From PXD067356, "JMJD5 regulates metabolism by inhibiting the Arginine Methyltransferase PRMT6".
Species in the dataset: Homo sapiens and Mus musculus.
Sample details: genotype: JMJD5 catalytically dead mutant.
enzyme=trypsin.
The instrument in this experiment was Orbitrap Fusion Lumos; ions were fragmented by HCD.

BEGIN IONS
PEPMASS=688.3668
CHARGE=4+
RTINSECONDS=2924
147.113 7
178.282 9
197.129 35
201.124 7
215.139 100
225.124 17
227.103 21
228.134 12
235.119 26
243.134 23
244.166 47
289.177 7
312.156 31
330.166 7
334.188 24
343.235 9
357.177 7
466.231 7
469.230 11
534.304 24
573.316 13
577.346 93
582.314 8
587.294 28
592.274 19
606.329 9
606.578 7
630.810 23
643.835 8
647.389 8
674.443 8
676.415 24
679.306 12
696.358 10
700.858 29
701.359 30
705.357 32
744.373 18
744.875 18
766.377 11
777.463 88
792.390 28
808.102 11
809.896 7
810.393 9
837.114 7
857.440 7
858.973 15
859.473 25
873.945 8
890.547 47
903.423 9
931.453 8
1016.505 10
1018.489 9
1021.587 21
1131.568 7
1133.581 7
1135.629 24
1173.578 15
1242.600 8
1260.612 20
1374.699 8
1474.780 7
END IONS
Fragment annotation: {"y1 +K": 147.113, "y2 +P": 244.166, "y3 +V": 343.235, "y5 +PH": 577.346, "y5²⁺": 289.177, "y6 +V": 676.415, "y7 +T": 777.463, "y8 +L": 890.547, "y9 +M": 1021.587, "y10 +N": 1135.629, "y15²⁺": 858.973, "b2 +EI": 243.134, "b3 +S": 330.166, "b10": 1131.568, "b11 +E": 1260.612, "b11²⁺": 630.810, "b2-H2O": 225.124, "b3-H2O": 312.156, "b8-H2O": 903.423, "b9-H2O": 1016.505, "b11-H2O": 1242.600, "a2": 215.139, "int. VP": 197.129, "int. IS": 201.124, "int. PE": 227.103, "int. IN": 228.134, "int. PH": 235.119, "int. VPH": 334.188, "int. EIN": 357.177, "int. PEIE": 469.230, "int. PEIEI": 582.314, "int. PEVEH": 592.274, "int. PEIEIN": 696.358, "int. PEVEHI": 705.357, "y15²⁺ isotope": 859.473}
Leading candidate: EISPEVEHIPEIEINMLTVPHVPK
ID confidence: 0.99
Alternative assignments: none
Modified residues: none
Chemical formula: C124H200N30O38S
Monoisotopic mass: 2749.4361 Da
Error: +0.7 ppm
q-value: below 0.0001
Species: Homo sapiens
Measured neutral mass: 2749.438 Da
Order taken from the database: E1-I2, P4-I9, I12-I14, P20-H21